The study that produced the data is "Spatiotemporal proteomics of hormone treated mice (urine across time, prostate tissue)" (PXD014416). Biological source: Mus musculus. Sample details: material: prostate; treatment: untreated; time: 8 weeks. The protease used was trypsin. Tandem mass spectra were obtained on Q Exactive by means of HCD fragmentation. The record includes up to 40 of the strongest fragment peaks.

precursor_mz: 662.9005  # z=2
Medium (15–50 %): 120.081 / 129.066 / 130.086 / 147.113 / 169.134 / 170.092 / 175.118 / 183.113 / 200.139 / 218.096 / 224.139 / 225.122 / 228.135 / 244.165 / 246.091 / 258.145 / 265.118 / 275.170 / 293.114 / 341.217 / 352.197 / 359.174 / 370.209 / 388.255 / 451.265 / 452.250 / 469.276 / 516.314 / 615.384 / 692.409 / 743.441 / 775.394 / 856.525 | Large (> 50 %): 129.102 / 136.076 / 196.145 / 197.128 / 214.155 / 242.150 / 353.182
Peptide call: QIQVLQVQLQK - confident
Mods: none; Calculated monoisotopic mass: 1323.7874 Da; Error: -0.7 ppm; Share of listed intensity explained: 62%; Bonds covered: 9 of 10; Protein match: Sarcolemmal membrane-associated protein (Slmap, Q3URD3); Taxon: Mus musculus; Neutral mass: 1323.786 Da; Residues whose order the peaks leave open: Q1-I2
Marked peaks:
147.11  y1
275.17  y2
388.26  y3
516.31  y4
615.38  y5
743.44  y6
856.53  y7
242.15  b2
370.21  b3
469.28  b4
129.10  y1-H2O
130.09  y1-NH3
258.15  y2-NH3
224.14  b2-H2O
225.12  b2-NH3
352.20  b3-H2O
353.18  b3-NH3
451.27  b4-H2O
452.25  b4-NH3
692.41  b6-H2O
214.16  a2
200.14  int QV-CO
228.14  int QV
341.22  int IQV